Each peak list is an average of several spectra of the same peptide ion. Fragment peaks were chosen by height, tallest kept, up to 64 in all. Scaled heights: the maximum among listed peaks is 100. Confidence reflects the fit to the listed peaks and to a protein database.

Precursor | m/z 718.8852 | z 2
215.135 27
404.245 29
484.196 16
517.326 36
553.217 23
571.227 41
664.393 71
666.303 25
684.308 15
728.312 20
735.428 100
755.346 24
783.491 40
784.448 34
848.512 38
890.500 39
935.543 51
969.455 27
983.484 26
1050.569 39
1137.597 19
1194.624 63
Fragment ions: {"a2": 215.135, "y4": 404.245, "b5-18": 484.196, "y5": 517.326, "b6-18": 571.227, "y6": 664.393, "b7-18": 684.308, "y7": 735.428, "b8-18": 755.346, "y8": 848.512, "y9": 935.543, "y10": 1050.569, "y11": 1137.597, "y12": 1194.624}
Putative peptide: EIGSDSLAFLSLGK (confidence 99%)
Mods: none | Formula: C64H105N15O22 | Matched intensity: 71% | Cleavages seen: 9 of 13 | Order not fixed by the main ion series: E1-I2, S11-K14

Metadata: Sample: Zea mays. For these spectra the fragmentation method was CID.